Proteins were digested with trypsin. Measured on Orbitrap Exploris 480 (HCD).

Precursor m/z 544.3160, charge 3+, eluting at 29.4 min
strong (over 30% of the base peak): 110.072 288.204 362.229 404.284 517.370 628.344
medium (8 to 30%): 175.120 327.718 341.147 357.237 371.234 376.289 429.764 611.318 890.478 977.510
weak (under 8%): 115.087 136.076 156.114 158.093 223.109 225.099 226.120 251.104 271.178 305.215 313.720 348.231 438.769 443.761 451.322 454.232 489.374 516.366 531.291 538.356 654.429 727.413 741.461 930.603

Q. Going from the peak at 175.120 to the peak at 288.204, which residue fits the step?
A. Here the gap is 113.084, a match for leucine or isoleucine (L/I) with its residue mass of 113.084.

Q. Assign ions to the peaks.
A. {"110.072": "immonium H", "136.076": "immonium Y", "158.093": "y1-NH3", "175.120": "y1", "223.109": "int SY-CO", "225.099": "int HS", "226.120": "int PQ", "251.104": "int SY", "271.178": "y2-NH3", "288.204": "y2", "305.215": "whole tag", "327.718": "b3²⁺", "341.147": "int PQD", "362.229": "b4-H2O²⁺", "371.234": "b4²⁺", "376.289": "a1", "404.284": "b1", "443.761": "b5-H2O²⁺", "454.232": "int PQDI", "489.374": "a2", "517.370": "b2", "531.291": "y4", "611.318": "y5-NH3", "628.344": "y5", "654.429": "b3", "727.413": "y6", "741.461": "b4", "890.478": "y7", "977.510": "y8"}

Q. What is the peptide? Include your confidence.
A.
#1 (+304.21)-VLHSYVPQDIR: 99%

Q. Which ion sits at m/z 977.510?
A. The annotation at m/z 977.510 is y8, which stands for the last 8 residues (SYVPQDIR), charge 1+.

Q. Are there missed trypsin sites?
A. None.